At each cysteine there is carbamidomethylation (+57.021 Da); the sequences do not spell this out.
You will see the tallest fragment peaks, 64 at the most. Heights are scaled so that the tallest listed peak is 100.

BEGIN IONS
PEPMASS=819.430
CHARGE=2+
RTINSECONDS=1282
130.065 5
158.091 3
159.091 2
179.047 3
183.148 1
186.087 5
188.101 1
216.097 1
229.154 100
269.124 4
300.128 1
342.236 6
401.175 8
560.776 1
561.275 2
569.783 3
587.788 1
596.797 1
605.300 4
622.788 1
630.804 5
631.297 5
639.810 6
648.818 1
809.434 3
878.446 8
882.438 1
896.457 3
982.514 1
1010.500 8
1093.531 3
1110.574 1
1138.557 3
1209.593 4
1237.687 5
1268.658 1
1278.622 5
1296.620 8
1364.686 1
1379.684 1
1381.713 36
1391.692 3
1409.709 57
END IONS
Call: NANTPDRLQQASLPL
Chance of being right: 99%
Modifications: none
Monoisotopic mass: 1636.8533 Da
Cleavages seen: 9 of 14
Protein match: Chymotrypsinogen A (P00766)
Stretches of unproven order: N1-A2, P5-L8, P14-L15
Assigned peaks: 158.091 a2, 186.087 b2, 188.101 internal NT-CO, 216.097 internal NT, 229.154 y2, 300.128 b3, 342.236 y3, 401.175 b4, 560.776 b10-H2O^2+, 561.275 b10-NH3^2+, 569.783 b10^2+, 605.300 b11^2+, 639.810 b12-H2O^2+, 648.818 b12^2+, 882.438 b8, 1010.500 b9, 1138.557 b10, 1209.593 b11, 1237.687 y11, 1278.622 b12-H2O, 1296.620 b12, 1381.713 a13, 1391.692 b13-H2O, 1409.709 b13

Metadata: Sample: Mus musculus. Experimental condition: strain: HEK293T (expression host); material: purified recombinant ADAMTSL2-Myc-6xHis protein. The protease used was chymotrypsin. Data were collected with HCD fragmentation on Q Exactive.